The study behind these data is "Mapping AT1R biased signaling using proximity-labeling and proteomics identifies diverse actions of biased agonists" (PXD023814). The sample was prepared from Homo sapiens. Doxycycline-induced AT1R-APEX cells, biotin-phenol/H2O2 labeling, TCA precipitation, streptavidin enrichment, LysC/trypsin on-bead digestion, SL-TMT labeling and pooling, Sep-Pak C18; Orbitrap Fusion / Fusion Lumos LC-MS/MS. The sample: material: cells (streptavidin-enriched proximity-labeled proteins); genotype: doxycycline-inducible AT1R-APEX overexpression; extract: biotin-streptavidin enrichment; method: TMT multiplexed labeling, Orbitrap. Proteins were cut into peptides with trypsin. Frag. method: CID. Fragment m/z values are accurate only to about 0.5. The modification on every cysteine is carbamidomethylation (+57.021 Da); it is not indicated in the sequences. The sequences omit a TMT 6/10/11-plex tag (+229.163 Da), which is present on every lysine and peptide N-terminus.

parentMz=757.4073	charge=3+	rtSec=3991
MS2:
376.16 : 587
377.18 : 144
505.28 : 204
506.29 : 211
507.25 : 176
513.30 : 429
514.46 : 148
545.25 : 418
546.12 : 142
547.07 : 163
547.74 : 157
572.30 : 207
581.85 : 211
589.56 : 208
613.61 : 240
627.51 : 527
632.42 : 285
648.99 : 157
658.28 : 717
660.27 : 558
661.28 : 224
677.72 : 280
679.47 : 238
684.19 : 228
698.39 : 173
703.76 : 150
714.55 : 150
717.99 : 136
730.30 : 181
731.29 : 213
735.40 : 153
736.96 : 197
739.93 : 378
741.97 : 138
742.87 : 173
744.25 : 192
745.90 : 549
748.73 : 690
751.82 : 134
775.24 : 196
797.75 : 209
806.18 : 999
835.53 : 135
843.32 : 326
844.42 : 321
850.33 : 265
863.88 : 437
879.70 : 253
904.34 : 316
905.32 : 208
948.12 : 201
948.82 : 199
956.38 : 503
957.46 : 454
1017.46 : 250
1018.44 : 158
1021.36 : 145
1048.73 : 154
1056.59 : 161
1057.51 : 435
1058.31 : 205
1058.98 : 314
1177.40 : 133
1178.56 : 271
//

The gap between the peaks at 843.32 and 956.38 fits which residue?
A residue mass of 113.08, that of leucine or isoleucine (L/I), matches the observed gap of 113.06.

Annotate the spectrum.
y1+ (376.16); y1+ isotope (377.18); y2+ (513.30); y2+ isotope (514.46); b3+ (545.25); b3+ isotope (546.12); b9++ (547.74); b10++ (627.51); y8++ (658.28); y3+ (660.27); y3+ isotope (661.28); y9++ (714.55); b6+ (730.30); b12++ (748.73); y4+ (775.24); b13++ (806.18); b7+ (843.32); y13++ (863.88); y5+ (904.34); y5+ isotope (905.32); b15++ (948.12); b8+ (956.38); y6+ (1017.46); y6+ isotope (1018.44); y7+ (1177.40)

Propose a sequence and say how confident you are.
TVDAGGLIHCIEDFHK
Confidence in the match: high, 99%

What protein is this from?
Lipoma-preferred partner (LPP, Q93052), residues 515 to 530.